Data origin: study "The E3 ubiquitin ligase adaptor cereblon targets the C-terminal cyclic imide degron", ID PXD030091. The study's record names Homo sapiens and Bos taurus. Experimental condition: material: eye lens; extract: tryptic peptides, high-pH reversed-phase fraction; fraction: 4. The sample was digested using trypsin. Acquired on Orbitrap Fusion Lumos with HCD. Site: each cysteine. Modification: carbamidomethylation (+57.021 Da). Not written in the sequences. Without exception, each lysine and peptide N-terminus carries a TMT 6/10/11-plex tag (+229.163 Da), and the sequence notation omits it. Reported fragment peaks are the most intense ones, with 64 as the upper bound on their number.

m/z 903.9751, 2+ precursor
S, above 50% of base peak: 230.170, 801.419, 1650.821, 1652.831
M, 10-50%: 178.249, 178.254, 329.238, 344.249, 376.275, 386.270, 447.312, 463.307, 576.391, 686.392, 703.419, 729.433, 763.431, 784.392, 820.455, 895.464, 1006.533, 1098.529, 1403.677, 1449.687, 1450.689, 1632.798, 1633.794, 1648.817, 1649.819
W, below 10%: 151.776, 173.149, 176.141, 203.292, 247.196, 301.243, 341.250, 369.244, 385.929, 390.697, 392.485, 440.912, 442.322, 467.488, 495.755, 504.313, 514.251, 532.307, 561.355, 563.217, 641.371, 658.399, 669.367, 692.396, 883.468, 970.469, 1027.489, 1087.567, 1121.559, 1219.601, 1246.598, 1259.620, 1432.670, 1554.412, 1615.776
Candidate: RYHDWGAMNAK - 99%
Modifications: only the fixed ones; Formula: C75[13C]8H125N21[15N]2O20S; Calculated mass: 1805.9401 Da; Error: -2.5 ppm; Bonds covered: 9 of 10; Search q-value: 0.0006; From protein: Gamma-crystallin D (CRYGD, P08209); Location: 153-163; Species: Bos taurus; Order not shown by the fragments: Y2-H3
Fragment annotation: y1 (376.275); y2 (447.312); y3 (561.355); y4 (692.396); y5 (763.431); y6 (820.455); y7 (1006.533); y8 (1121.559); b1 (386.270); b3 (686.392); b4 (801.419); b8 (1246.598); y10-H2O (1403.677); b2-NH3 (532.307); b3-NH3 (669.367); b4-NH3 (784.392); b5-NH3 (970.469); b6-NH3 (1027.489); b6-NH3++ (514.251); b7-NH3 (1098.529); a3 (658.399); p-NH3++ (895.464); whole tag (230.170)